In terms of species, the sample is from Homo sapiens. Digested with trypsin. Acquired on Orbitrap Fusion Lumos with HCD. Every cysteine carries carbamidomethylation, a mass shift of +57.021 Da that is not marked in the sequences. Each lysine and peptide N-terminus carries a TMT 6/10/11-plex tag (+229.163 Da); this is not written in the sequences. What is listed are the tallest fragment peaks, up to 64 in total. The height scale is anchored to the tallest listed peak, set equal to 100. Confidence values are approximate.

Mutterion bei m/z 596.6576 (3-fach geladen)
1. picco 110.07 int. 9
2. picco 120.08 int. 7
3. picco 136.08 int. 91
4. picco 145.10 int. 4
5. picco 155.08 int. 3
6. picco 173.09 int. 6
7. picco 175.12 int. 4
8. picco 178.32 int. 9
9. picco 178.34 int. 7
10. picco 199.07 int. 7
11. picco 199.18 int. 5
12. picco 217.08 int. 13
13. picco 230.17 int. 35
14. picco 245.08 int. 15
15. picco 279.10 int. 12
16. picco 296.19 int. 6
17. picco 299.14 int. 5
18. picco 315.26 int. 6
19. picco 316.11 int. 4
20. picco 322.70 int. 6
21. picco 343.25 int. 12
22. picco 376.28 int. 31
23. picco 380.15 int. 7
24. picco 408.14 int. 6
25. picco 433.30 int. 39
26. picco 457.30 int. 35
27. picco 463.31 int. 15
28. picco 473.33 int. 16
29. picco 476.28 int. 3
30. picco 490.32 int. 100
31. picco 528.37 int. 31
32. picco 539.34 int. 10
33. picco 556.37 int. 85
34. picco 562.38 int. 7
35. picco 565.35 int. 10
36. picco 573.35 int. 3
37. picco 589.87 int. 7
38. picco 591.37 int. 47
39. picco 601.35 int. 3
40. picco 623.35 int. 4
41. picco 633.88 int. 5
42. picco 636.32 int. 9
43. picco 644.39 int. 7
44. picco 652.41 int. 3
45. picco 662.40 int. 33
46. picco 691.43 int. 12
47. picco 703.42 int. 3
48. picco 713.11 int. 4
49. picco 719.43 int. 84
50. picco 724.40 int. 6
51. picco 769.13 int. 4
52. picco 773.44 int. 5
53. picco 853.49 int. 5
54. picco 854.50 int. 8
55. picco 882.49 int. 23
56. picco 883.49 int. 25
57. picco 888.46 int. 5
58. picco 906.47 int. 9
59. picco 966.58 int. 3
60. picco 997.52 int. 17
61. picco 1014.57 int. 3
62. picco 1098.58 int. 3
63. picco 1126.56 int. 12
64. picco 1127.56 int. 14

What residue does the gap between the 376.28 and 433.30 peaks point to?
The spacing of 57.02 matches glycine (G), whose residue mass is 57.02.

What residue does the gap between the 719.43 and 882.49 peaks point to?
The residue matching the gap of 163.06 is tyrosine (Y), residue mass 163.06.

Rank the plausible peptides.
INVYYN[Deamidated]EATGGK - very strong

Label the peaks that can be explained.
490.32 y3+
136.08 Imm-Y
556.37 b3+
719.43 b4+
591.37 y4+
433.30 y2+
457.30 b2+
230.17 tag ion
662.40 y5+
528.37 a3+
376.28 y1+
883.49 b5+ 13C
882.49 b5+
997.52 b6+
245.08 internal N[Deamidated]E
1127.56 b7+ 13C
217.08 internal N[Deamidated]E-CO
343.25 b1+
1126.56 b7+
279.10 internal YN[Deamidated]
691.43 a4+
539.34 b3-NH3+
906.47 y7+
854.50 a5+
644.39 y5-H2O+
296.19 y4++
315.26 a1+
322.70 y5-H2O++
408.14 internal YN[Deamidated]E
173.09 internal AT
888.46 y7-H2O+
773.44 y6-H2O+
316.11 internal N[Deamidated]EA
145.10 internal AT-CO
155.08 internal AT-H2O

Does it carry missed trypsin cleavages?
None were missed.

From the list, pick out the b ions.
b1, b2, b3, b4, b5, b6 and b7.

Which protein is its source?
Tubulin beta-4B chain (TUBB4B, P68371), residues 47 to 58.

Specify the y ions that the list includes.
y1, y2, y3, y4, y5 and y7.